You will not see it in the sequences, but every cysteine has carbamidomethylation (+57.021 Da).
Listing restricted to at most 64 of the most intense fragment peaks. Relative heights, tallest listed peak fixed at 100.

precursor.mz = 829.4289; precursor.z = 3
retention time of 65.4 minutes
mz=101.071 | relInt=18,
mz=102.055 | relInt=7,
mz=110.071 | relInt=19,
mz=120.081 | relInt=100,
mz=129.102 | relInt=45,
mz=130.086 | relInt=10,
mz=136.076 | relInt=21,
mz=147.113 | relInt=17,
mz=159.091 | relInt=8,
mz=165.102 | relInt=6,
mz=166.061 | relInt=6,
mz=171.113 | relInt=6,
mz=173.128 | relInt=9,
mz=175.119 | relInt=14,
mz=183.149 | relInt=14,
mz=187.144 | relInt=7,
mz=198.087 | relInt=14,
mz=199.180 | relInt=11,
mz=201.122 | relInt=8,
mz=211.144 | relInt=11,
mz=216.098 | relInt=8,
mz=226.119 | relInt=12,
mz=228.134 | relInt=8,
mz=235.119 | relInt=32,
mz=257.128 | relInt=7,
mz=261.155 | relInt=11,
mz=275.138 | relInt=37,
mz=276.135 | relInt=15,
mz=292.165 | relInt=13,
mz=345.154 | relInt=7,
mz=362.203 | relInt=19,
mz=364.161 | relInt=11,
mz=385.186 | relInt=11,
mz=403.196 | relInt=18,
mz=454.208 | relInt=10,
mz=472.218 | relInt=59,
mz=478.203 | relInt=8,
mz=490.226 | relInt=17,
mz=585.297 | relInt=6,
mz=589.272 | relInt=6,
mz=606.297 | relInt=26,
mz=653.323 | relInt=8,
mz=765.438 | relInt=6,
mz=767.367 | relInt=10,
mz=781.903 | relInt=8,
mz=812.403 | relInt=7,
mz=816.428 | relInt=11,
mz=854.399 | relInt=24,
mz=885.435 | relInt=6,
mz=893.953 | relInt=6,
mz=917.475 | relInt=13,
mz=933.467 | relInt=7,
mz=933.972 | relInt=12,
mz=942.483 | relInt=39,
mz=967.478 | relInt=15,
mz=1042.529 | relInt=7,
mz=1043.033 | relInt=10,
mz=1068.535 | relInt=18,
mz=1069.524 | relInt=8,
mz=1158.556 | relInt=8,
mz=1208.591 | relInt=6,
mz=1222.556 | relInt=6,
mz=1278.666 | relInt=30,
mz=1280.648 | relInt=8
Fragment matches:
101.07  Imm-Q
102.06  Imm-E
110.07  Imm-H
120.08  Imm-F
129.10  y1-H2O+
130.09  y1-NH3+
136.08  Imm-Y
147.11  y1+
173.13  int(SL-CO)
183.15  int(LP-CO)
198.09  int(QS-H2O)
201.12  int(SL)
211.14  int(LP)
216.10  int(QS)
235.12  int(PH)
257.13  b2-H2O+
261.16  y2+
275.14  b2+
276.14  int(FQ)
362.20  y3+
364.16  int(PHE)
385.19  b3-H2O+
403.20  b3+
472.22  b4-H2O+
478.20  int(PHEN)
490.23  b4+
585.30  b5-H2O+
606.30  int(PHENK)
653.32  y5+
767.37  y6+
816.43  y14-H2O++
854.40  y7+
885.44  y15-NH3++
893.95  y15++
917.48  b16++
933.47  y16-H2O++
933.97  y16-NH3++
942.48  y16++
967.48  y8+
1042.53  y18++
1043.03  y18++ 13C
1068.54  y9+
1208.59  b10+
1278.67  y11+
Top hit: [Formyl]-VFQSLPHENKPLTLSNYQTNK (85%)
Mass error: +1.9 ppm; Cleavages seen: 14 of 20; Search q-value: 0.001; Protein match: Cystatin-B (CSTB, P04080); Location: 69-89; Organism: Homo sapiens; Precursor neutral mass: 2485.265 Da

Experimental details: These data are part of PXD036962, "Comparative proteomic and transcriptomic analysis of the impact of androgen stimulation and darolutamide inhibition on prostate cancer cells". The sample under study is from Homo sapiens. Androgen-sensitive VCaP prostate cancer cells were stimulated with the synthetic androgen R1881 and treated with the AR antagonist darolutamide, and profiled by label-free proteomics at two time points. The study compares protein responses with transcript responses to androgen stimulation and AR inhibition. Experimental condition: strain: VCaP; material: prostate cancer cell line. The protease here was trypsin. Setup: Q Exactive Plus, HCD.